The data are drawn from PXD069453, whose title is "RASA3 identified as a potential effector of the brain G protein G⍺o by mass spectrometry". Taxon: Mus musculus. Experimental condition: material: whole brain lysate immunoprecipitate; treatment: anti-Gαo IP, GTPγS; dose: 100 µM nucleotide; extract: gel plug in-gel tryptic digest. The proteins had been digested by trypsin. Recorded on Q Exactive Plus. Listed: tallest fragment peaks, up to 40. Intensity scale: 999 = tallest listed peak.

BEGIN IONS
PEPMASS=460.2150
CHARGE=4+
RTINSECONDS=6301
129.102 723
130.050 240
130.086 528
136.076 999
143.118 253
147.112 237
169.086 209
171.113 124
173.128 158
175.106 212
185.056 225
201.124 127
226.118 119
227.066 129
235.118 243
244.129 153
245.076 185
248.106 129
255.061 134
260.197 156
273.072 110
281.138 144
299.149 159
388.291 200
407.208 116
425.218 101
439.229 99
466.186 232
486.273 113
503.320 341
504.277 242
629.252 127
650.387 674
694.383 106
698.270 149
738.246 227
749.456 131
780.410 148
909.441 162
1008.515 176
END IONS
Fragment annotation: 136.076: immonium Y; 129.102: y1-H2O; 650.387: y5; 130.086: y1-NH3; 503.320: y4; 235.118: internal-PH; 504.277: internal-FDKL; 130.050: a1; 147.112: y1; 466.186: internal-PHAC(cam); 738.246: b6; 388.291: y3; 245.076: a2; 173.128: internal-TV-CO; 260.197: y2; 244.129: internal-DK; 255.061: b2-H2O; 749.456: y6; 201.124: internal-TV; 629.252: internal-PHAC(cam)Y; 273.072: b2
Best candidate: (ac)-DDPHAC(cam)YSTVFDKLK
Confidence in the match: good
PTMs: acetylation on the N-terminus and carbamidomethylation on C6 | Elemental formula: C81H120N20O27S | Monoisotopic mass: 1836.8353 Da | Precursor mass error: -2.4 ppm | From protein: Albumin (ALB, P02769) | Location: 387-401 | Observed mass: 1836.831 Da